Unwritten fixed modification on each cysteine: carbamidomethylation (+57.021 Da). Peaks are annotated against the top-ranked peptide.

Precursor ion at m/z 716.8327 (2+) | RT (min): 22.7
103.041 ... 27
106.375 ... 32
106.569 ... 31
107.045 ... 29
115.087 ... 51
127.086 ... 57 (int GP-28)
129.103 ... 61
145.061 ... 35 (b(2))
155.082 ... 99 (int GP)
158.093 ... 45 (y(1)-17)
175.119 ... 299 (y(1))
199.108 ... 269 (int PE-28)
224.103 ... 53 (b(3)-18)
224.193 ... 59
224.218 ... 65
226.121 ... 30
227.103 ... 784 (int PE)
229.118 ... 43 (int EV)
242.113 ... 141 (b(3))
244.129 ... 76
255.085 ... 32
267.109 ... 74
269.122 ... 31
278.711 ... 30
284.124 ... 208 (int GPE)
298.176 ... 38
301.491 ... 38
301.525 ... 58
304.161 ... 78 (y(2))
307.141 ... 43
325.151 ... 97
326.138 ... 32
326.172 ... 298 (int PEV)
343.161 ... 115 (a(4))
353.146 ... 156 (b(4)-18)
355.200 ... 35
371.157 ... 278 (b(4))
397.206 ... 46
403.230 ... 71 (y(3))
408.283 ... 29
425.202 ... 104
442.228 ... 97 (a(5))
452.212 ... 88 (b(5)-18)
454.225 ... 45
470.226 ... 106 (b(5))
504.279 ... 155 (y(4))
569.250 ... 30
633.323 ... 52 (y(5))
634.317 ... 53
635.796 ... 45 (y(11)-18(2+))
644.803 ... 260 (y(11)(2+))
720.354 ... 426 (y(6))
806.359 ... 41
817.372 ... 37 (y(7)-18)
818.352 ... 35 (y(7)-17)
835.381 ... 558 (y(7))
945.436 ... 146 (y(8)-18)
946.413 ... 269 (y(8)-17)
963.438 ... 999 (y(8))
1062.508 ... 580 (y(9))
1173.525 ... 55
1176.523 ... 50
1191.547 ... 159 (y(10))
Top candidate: SGPEVQDSETVER
Chance of being right: 99%
Calculated mass: 1431.6478 Da; Mass error: +2.1 ppm; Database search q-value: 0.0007; Specificity: one end was not made by the enzyme

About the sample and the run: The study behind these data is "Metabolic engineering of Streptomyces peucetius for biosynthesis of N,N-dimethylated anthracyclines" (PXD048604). The sample material stems from Streptomyces peucetius subsp. caesius. Proteolysis was carried out with trypsin. Instrument: Q Exactive HF; fragmentation: HCD.